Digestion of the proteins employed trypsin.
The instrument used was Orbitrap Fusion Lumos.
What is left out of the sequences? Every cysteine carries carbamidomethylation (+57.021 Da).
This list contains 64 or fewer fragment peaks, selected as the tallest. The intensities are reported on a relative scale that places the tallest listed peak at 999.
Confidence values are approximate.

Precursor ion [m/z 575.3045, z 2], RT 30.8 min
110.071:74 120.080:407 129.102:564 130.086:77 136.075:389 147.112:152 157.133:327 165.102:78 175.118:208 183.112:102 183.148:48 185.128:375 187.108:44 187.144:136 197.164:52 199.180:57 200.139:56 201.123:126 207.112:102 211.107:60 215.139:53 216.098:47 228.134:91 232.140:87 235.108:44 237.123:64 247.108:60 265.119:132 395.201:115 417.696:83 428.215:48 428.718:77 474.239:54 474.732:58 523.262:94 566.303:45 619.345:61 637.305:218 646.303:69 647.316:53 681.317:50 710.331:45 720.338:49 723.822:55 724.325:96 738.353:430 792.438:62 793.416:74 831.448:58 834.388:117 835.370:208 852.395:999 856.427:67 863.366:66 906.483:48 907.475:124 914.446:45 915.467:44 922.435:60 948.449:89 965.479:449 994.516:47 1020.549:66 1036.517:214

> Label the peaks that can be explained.
immonium Y: 136.08
a2: 157.13
y1: 175.12
b2: 185.13
int IN-28: 200.14
int NT: 216.10
int IN: 228.13
y2: 232.14
y3: 395.20
y7-18^2+: 417.70
y8-18^2+: 474.24
y8-17^2+: 474.73
y4: 523.26
precursor-18^2+: 566.30
y5: 637.31
y6-18: 720.34
y6: 738.35
y7-18: 834.39
y7-17: 835.37
y7: 852.40
y8-17: 948.45
y8: 965.48
y9: 1036.52

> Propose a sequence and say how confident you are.
LAINTNQYGR (prob. 99%)

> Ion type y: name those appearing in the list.
y1, y2, y3, y4, y5, y6, y7, y8 and y9.